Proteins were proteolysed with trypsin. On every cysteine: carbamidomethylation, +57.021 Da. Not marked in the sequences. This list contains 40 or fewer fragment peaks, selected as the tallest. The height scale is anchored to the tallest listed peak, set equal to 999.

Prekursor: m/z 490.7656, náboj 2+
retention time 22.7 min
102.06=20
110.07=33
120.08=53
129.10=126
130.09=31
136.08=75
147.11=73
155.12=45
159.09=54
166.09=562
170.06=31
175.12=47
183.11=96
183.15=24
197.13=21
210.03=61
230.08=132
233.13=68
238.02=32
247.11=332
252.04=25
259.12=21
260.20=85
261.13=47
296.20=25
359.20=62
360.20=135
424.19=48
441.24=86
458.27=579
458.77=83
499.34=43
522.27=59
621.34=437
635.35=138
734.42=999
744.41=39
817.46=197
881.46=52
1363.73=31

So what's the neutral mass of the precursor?
979.517 Da, the result of (m/z minus 1.00728) times 2.

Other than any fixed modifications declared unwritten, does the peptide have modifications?
Yes, record oxidation on M2.

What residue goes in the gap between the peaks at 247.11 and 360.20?
Delta = 113.09; match: leucine or isoleucine (L/I) (residue mass 113.08).

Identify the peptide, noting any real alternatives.
1. VM(+15.99)LYPSRV (0.99)

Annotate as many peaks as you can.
[(136.08, "imm(Y)"), (183.11, "b(2)-CH4SO+"), (233.13, "M(+15.99)L-CO internal"), (247.11, "b(2)+"), (261.13, "M(+15.99)L internal"), (296.20, "b(3)-CH4SO+"), (359.20, "y(6)-NH3++"), (360.20, "b(3)+"), (424.19, "M(+15.99)LY internal"), (441.24, "y(4)-NH3+"), (458.27, "y(4)+"), (458.77, "prec-CH4SO++"), (621.34, "y(5)+"), (734.42, "y(6)+"), (817.46, "y(7)-CH4SO+"), (881.46, "y(7)+")]

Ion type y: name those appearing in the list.
y4, y5, y6 and y7.

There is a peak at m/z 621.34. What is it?
m/z 621.34 = y(5)+; the last 5 residues (YPSRV), charge 1+.

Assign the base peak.
The identity of the m/z 734.42 peak is y(6)+: the last 6 residues (LYPSRV), charge 1+.